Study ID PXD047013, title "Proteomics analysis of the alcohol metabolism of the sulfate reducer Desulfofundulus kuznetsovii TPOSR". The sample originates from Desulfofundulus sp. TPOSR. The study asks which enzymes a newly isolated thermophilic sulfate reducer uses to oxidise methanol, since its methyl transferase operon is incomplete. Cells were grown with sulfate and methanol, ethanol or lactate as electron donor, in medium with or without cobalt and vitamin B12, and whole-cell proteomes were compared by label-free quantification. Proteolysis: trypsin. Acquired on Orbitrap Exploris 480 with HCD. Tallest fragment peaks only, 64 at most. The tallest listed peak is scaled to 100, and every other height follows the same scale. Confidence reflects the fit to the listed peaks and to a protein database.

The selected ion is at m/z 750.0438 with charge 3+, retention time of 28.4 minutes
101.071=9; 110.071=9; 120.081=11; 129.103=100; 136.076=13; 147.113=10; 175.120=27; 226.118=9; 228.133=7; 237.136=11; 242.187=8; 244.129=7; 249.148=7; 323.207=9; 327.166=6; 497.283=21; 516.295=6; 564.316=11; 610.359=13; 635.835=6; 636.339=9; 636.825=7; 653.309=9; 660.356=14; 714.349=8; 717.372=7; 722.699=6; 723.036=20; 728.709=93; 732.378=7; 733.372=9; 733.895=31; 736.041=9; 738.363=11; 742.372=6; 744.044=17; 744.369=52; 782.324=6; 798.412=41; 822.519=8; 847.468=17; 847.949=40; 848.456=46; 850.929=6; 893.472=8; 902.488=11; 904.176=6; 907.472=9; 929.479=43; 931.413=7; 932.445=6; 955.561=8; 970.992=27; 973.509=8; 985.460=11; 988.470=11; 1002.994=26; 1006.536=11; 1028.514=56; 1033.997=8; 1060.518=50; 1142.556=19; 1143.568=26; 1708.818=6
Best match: KDM[+15.9949]YVEFGGTRTPSFELVR [99%]
Calculated mass: 2247.0994 Da
Mass error: +4.5 ppm
Intensity explained: 56%
Bonds covered: 10 of 18
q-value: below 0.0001
Observed mass: 2247.110 Da
Annotation: 120.081 -> imm F, 136.076 -> imm Y, 175.120 -> y1, 226.118 -> b2-H2O, 244.129 -> b2, 327.166 -> b3-CH4SO, 653.309 -> b5, 660.356 -> y12(2+), 728.709 -> precursor-CH4SO(3+), 733.895 -> y13(2+), 744.044 -> precursor-H2O(3+), 744.369 -> precursor-NH3(3+), 798.412 -> y14(2+), 847.468 -> y7, 847.949 -> y15(2+), 848.456 -> y15(2+)+i, 929.479 -> y16(2+), 931.413 -> b16(2+), 970.992 -> y17-CH4SO(2+), 1002.994 -> y17(2+), 1028.514 -> b18-H2O(2+), 1060.518 -> y18(2+)